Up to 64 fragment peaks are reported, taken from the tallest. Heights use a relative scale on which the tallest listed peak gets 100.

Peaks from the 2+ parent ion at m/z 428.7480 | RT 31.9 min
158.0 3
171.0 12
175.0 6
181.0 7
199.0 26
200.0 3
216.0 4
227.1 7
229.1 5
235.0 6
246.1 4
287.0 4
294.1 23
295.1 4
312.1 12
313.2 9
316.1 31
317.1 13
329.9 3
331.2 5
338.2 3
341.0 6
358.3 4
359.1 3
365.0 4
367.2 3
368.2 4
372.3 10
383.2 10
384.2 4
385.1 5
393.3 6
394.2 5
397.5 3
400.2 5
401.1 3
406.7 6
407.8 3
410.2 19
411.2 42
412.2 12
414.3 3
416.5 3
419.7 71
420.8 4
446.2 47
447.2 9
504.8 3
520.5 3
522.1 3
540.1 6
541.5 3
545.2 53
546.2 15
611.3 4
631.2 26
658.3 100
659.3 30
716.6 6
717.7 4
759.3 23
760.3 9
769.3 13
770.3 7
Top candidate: PTLVEAAR (secure, 99%)
Modified residues: none
Molecular formula: C37H65N11O12
Calculated mass: 855.4814 Da
Backbone bonds with an ion: 7 of 7
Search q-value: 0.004
Neutral mass: 855.481 Da
Order not fixed by the main ion series: none
Explained peaks:
mz,ion
158.0,y1-NH3
171.0,a2
175.0,y1
181.0,b2-H2O
199.0,b2
229.1,y2-NH3
246.1,y2
294.1,b3-H2O
312.1,b3
317.1,y3
383.2,a4
411.2,b4
412.2,b4 M+1
419.7,parent-H2O²⁺
446.2,y4
447.2,y4 M+1
540.1,b5
545.2,y5
546.2,y5 M+1
611.3,b6
658.3,y6
659.3,y6 M+1
759.3,y7
760.3,y7 M+1

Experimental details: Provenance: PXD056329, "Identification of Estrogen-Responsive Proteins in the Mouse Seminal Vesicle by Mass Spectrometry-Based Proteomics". Biological source: Mus musculus. Sample details: strain: CD-1; material: seminal vesicle; health: orchidectomized; treatment: vehicle (corn oil); time: 5 days daily injection, 24 h after last dose. The proteins had been digested by trypsin. The instrument in this experiment was LTQ Orbitrap Velos. Fragment masses are of low resolution, good to about 0.5 m/z.